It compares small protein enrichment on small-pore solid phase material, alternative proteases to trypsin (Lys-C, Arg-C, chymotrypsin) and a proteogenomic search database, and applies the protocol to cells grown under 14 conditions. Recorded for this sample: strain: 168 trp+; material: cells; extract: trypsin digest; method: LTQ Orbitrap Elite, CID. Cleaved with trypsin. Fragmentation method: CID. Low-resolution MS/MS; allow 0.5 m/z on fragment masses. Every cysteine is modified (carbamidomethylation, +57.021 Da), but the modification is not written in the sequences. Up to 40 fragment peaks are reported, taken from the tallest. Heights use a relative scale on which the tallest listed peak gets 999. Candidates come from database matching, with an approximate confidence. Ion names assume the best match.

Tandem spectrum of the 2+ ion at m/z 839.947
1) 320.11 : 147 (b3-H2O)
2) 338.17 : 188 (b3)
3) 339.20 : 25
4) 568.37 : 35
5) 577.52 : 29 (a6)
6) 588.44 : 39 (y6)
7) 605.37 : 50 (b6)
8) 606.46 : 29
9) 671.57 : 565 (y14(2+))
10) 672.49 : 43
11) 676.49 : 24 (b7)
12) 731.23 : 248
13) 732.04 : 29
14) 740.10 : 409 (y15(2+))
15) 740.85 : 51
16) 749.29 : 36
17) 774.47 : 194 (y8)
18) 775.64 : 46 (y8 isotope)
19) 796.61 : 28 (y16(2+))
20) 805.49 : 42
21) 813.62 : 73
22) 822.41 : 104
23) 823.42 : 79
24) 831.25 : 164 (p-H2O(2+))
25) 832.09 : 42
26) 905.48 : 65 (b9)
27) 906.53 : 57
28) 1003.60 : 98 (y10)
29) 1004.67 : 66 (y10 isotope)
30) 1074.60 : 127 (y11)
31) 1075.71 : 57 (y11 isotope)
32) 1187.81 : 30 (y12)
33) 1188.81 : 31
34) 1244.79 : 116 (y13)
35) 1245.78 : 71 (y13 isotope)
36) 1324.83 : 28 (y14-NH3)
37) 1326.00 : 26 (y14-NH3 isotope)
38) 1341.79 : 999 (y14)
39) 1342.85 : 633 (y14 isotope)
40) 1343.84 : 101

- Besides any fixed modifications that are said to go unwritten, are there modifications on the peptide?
  None to report.

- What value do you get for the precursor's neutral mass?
  M = (m/z − 1.00728) × 2 = 1677.879 Da.

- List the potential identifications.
  SLHPGLANDSVSGGVIR, probability 99%

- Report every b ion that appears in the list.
  b3, b6, b7 and b9.

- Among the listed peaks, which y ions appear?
  y6, y8, y10, y11, y12, y13, y14, y15 and y16.

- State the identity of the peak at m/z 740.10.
  The ion y15(2+) accounts for m/z 740.10: the last 15 residues (HPGLANDSVSGGVIR), charge 2+.

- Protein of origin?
  Oligopeptide-binding protein OppA (oppA, P24141), residues 52 to 68.